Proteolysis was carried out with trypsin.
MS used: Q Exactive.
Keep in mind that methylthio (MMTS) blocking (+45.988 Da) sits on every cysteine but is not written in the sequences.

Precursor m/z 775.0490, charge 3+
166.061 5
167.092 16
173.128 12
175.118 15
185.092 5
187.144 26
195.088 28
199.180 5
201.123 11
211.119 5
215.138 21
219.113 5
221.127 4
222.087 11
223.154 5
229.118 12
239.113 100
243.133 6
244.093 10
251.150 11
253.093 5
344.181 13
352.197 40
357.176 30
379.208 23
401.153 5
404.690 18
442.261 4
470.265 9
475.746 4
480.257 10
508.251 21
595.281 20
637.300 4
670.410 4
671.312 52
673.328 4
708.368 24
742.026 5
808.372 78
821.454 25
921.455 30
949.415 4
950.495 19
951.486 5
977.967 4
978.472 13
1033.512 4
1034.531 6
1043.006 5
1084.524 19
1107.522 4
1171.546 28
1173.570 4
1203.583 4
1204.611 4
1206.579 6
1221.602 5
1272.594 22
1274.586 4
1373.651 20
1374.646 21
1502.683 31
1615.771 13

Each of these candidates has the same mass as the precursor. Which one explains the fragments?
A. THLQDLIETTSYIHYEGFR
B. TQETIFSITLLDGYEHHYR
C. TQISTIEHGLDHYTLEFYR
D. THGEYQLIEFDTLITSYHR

A; THLQDLIETTSYIHYEGFR. Count of matched b and y ions: 22 for A, 2 for B, 2 for C and 3 for D.

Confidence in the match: 99%
Peak assignments:
175.118  y1
379.208  y3
508.251  y4
671.312  y5
808.372  y6
404.690  y6(2+)
921.455  y7
1084.524  y8
1171.546  y9
1272.594  y10
1373.651  y11
1502.683  y12
1615.771  y13
1043.006  y17(2+)
239.113  b2
352.197  b3
480.257  b4
595.281  b5
708.368  b6
821.454  b7
950.495  b8
475.746  b8(2+)
977.967  y16-17(2+)
1221.602  b11-18
211.119  a2
201.123  internal DL-28
215.138  internal IE-28
223.154  internal HL-28
229.118  internal DL
243.133  internal IE
244.093  internal QD
251.150  internal HL
344.181  internal IET
357.176  internal LQD
1374.646  y11 M+1